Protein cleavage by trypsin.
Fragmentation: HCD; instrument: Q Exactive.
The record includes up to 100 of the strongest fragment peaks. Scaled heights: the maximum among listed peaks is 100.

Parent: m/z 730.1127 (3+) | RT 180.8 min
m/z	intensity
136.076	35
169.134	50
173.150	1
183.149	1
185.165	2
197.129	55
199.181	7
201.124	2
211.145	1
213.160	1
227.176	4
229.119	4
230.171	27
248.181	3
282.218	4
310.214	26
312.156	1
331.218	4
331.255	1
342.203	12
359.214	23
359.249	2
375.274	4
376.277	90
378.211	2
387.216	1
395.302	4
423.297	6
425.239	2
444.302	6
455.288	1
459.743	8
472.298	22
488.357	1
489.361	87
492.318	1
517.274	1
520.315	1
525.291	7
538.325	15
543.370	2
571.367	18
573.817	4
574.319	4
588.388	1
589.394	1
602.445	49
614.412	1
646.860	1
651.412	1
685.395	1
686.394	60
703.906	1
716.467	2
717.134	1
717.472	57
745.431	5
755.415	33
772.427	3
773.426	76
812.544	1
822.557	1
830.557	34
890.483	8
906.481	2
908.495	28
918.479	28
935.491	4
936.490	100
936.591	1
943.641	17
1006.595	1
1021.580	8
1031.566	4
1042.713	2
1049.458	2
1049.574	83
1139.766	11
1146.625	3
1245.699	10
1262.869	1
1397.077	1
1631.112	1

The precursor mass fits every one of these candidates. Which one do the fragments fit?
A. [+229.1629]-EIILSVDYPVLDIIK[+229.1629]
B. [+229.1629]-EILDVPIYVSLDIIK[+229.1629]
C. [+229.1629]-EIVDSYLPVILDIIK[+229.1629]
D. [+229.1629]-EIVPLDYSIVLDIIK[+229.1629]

C, sequence [+229.1629]-EIVDSYLPVILDIIK[+229.1629]. b and y ions matched in the spectrum: 7 for A, 7 for B, 17 for C and 10 for D.

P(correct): 0.99
Fragment annotation:
136.076,Y immonium
169.134,internal-PV-CO
183.149,internal-LP-CO
185.165,internal-IV-CO
197.129,internal-PV
199.181,internal-IL-CO
201.124,internal-LD-CO
211.145,internal-LP
213.160,internal-IV
227.176,internal-IL
229.119,internal-LD
230.171,cleaved tag
310.214,internal-LPV
331.218,a1
342.203,internal-ILD
359.214,b1
359.249,y1-NH3
376.277,y1
423.297,internal-LPVI
444.302,a2
455.288,internal-ILDI
472.298,b2
489.361,y2
538.325,internal-PVILD
543.370,a3
571.367,b3
602.445,y3
651.412,internal-PVILDI
686.394,b4
717.472,y4
745.431,a5
755.415,b5-H2O
773.426,b5
812.544,y5-H2O
830.557,y5
908.495,a6
918.479,b6-H2O
936.490,b6
943.641,y6
1021.580,a7
1031.566,b7-H2O
1042.713,y7
1049.574,b7
1139.766,y8
1146.625,b8
1245.699,b9